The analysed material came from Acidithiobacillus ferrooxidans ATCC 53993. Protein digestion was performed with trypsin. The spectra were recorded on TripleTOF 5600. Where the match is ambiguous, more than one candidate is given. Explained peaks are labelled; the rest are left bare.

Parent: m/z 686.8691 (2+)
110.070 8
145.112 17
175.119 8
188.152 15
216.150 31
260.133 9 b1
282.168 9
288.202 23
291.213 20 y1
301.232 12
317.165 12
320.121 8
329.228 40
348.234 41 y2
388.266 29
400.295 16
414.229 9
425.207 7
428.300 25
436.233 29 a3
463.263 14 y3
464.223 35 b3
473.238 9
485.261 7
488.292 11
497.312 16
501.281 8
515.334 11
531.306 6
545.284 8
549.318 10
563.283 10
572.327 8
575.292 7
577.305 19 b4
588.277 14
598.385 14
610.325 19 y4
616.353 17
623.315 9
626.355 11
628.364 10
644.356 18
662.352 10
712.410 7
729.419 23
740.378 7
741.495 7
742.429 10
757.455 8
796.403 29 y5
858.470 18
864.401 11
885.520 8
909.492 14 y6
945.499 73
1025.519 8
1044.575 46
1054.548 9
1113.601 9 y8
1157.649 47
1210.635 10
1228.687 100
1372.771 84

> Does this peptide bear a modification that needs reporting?
Yes, list an iTRAQ 4-plex tag on the N-terminus and an iTRAQ 4-plex tag on K9.

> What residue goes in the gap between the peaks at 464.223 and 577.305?
Difference 113.082, in line with leucine or isoleucine (L/I) (residue mass 113.084).

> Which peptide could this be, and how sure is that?
[iTRAQ4plex]-DGFIWFDGK[iTRAQ4plex], 0.90

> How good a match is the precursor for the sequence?
Calc. m/z 686.8606, error +12.4 ppm.

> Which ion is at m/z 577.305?
Peak m/z 577.305 -> b4: the first 4 residues (DGFI), charge 1+.

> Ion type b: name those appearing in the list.
b1, b3 and b4.

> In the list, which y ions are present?
y1, y2, y3, y4, y5, y6 and y8.